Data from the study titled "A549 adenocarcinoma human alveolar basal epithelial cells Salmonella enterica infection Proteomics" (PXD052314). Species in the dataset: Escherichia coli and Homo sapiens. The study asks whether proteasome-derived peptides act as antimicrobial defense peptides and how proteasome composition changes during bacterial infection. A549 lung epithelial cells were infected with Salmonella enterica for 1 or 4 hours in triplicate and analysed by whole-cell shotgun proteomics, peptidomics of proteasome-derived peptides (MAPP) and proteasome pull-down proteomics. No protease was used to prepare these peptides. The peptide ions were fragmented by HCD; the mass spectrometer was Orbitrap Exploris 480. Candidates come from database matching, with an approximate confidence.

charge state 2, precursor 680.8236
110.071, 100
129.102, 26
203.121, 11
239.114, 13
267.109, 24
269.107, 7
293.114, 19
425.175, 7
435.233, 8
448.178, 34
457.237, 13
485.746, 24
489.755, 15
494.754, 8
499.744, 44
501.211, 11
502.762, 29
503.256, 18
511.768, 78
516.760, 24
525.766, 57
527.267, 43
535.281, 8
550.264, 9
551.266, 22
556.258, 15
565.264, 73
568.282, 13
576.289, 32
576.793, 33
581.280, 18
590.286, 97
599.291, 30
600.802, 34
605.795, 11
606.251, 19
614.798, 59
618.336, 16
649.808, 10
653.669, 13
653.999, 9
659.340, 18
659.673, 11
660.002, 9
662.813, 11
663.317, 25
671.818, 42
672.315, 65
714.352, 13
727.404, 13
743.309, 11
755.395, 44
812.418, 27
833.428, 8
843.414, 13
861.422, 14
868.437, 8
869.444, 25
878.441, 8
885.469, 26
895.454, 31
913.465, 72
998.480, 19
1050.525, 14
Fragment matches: 606.251 = y5, 743.309 = y6 +H, 618.336 = b5, 755.395 = b6 +H, 812.418 = b7 +G, 913.465 = b8 +T, 457.237 = b8^2, 1050.525 = b9 +H, 525.766 = b9^2, 590.286 = b10^2 +E, 293.114 = y2-18, 895.454 = b8-18, 516.760 = b9-18^2, 581.280 = b10-18^2, 727.404 = a6, 885.469 = a8, 671.818 = p-18^2, 672.315 = p-17^2, 239.114 = TH internal, 267.109 = HE internal, 425.175 = GTHE internal, 110.071 = H immonium
Peptide call: RLNFSHGTHEY
Assignment confidence: 99%
Alternative assignments: none
PTMs: none
Backbone bonds with an ion: 6 of 10
Protein match: Pyruvate kinase PKM (PKM, P14618)
Residues: 73-83
Protein's organism: Homo sapiens
Neutral mass: 1359.633 Da
Order taken from the database: R1-S5